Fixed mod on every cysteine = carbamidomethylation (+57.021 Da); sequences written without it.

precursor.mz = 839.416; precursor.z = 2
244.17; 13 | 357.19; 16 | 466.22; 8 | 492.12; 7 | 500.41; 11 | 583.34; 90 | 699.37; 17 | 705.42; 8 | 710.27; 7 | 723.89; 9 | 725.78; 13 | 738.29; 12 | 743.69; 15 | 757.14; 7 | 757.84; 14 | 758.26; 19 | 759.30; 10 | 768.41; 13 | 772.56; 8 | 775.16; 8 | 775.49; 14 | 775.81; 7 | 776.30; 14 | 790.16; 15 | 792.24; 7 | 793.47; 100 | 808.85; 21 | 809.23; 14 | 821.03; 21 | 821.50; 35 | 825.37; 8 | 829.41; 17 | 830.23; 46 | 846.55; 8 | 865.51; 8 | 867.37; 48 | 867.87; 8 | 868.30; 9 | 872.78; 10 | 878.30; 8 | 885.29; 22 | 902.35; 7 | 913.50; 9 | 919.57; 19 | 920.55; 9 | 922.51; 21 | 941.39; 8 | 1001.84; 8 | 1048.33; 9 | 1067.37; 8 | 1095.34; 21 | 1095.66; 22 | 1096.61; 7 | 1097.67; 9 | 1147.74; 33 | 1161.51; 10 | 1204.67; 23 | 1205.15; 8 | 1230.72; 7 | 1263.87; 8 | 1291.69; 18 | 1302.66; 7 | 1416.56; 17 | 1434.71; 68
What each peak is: y2 at 244.17, y3 at 357.19, y5 at 583.34, y7 at 793.47, y8 at 922.51, y10 at 1147.74, y11 at 1204.67, y12 at 1291.69, y13(2+) at 710.27, y14(2+) at 775.16, b8 at 885.29, b10 at 1095.34, b13 at 1434.71, y7-H2O at 775.49, b7-H2O at 738.29, b8-H2O at 867.37, b13-H2O at 1416.56, p-H2O(2+) at 830.23
Leading candidate: EEQSGPQEPLPEIPK [confident]
Mods: none | Elemental formula: C73H116N18O27 | Calculated mass: 1676.8257 Da | Matched intensity: 52% | Cleavages seen: 10 of 14 | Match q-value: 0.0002 | From protein: J domain-containing protein (AB1Y20_011259, A0AB34IM25) | Location: 55-69 | Taxon: Prymnesium parvum | Measured neutral mass: 1676.817 Da

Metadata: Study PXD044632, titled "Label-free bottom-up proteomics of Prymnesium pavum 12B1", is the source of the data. The sample was sourced from Prymnesium parvum. Conditions of this sample: strain: 12B1; material: lyophilized cell pellet; extract: tryptic peptides (urea/SDS lysate). The protein sample was treated with trypsin for digestion. Instrument: Orbitrap Fusion; fragmentation: CID. Fragment masses are of low resolution, good to about 0.5 m/z.